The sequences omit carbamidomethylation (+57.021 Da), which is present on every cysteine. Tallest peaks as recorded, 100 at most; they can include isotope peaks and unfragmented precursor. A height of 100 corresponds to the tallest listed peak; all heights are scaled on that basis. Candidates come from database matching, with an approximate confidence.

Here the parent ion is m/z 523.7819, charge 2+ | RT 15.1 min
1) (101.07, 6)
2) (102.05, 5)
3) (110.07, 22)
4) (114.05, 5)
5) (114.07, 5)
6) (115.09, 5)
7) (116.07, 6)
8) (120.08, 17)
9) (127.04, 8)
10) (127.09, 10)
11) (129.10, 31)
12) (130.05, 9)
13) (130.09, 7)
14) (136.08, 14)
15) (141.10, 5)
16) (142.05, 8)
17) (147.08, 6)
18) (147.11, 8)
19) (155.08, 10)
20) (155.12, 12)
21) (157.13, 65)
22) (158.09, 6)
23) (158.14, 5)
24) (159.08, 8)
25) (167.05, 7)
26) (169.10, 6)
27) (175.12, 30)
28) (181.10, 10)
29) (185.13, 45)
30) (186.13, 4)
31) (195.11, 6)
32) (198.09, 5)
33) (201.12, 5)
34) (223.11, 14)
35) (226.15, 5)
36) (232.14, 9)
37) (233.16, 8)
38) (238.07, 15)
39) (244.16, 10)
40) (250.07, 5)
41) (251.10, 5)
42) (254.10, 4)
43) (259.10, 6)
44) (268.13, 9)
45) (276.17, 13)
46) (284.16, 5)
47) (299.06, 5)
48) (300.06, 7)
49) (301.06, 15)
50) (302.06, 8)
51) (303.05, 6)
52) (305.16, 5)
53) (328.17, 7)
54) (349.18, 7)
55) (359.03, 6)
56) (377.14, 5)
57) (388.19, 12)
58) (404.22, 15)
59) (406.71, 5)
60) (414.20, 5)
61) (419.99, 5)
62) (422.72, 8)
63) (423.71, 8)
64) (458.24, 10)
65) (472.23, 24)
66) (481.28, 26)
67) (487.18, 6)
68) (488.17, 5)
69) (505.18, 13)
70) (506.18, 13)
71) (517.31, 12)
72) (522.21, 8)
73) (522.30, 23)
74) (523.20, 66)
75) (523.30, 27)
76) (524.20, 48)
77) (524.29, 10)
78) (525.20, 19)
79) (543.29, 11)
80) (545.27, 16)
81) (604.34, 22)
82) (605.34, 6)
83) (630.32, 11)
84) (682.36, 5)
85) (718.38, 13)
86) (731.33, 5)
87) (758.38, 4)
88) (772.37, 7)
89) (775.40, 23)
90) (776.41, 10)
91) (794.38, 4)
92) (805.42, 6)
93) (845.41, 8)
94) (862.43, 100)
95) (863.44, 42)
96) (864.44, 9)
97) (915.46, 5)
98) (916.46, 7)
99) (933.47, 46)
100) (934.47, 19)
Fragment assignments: 175.12 = y1 +R; 276.17 = y2 +T; 404.22 = y3 +Q; 517.31 = y4 +L; 604.34 = y5 +S; 718.38 = y6 +N; 775.40 = y7 +G; 862.43 = y8 +S; 933.47 = y9 +A; 185.13 = b2 +IA; 158.09 = y1-NH3; 758.38 = y7-NH3; 845.41 = y8-NH3; 422.72 = y8-H2O++; 915.46 = y9-H2O; 458.24 = y9-H2O++; 157.13 = a2; 244.16 = a3; 159.08 = internal AS; 201.12 = internal SL; 259.10 = internal SGN; 101.07 = imm(Q); 158.14 = a2 isotope; 186.13 = b2 isotope; 605.34 = y5 isotope; 776.41 = y7 isotope; 863.44 = y8 isotope; 864.44 = y8 2nd isotope; 934.47 = y9 isotope
Ranking:
#1 IASGNSLQTR, 0.99
Precursor error: -2.3 ppm | Intensity explained: 42% | Taxon: Homo sapiens | Measured neutral mass: 1045.549 Da

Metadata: Sample origin: Homo sapiens. MS2 fragmentation method: HCD.